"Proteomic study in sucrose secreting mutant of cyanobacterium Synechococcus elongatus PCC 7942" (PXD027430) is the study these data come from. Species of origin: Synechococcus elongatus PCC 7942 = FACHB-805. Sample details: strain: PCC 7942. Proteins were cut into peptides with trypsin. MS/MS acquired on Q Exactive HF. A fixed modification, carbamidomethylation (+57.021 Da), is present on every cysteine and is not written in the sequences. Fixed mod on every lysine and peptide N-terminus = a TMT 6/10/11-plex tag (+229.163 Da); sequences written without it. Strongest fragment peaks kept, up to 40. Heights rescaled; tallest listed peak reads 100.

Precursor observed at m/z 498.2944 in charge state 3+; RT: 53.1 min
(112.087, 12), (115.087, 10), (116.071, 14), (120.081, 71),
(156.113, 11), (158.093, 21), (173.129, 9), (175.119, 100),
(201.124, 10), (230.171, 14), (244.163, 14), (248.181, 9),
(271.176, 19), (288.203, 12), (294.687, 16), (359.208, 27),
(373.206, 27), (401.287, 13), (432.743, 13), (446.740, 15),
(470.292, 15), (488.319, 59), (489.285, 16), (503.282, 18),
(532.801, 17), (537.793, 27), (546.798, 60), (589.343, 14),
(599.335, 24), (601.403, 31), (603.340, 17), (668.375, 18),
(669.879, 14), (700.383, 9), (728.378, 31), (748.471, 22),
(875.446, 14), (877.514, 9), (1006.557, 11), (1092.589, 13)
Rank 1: TREEFLSLIR, 99%
Modifications: only the fixed ones
Error: +0.1 ppm
Intensity explained: 79%
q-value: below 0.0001
From protein: GTP cyclohydrolase 1 (folE, Q54769)
Position in protein: 197-206
Species: Synechococcus elongatus
Measured neutral mass: 1491.861 Da
Residues whose order the peaks leave open: T1-R2
Fragment assignments: immonium R-NH3 (112.087) | immonium F (120.081) | y1-NH3 (158.093) | internal LS-CO (173.129) | y1 (175.119) | internal LS (201.124) | cleaved tag (230.171) | b2++ (244.163) | y2-NH3 (271.176) | y2 (288.203) | b4++ (373.206) | y3 (401.287) | b5++ (446.740) | b2-NH3 (470.292) | y4 (488.319) | b6++ (503.282) | b7-H2O++ (537.793) | b7++ (546.798) | b3-NH3 (599.335) | y5 (601.403) | b8++ (603.340) | b4-NH3 (728.378) | y6 (748.471) | b5-NH3 (875.446) | y7 (877.514) | y8 (1006.557) | b7 (1092.589)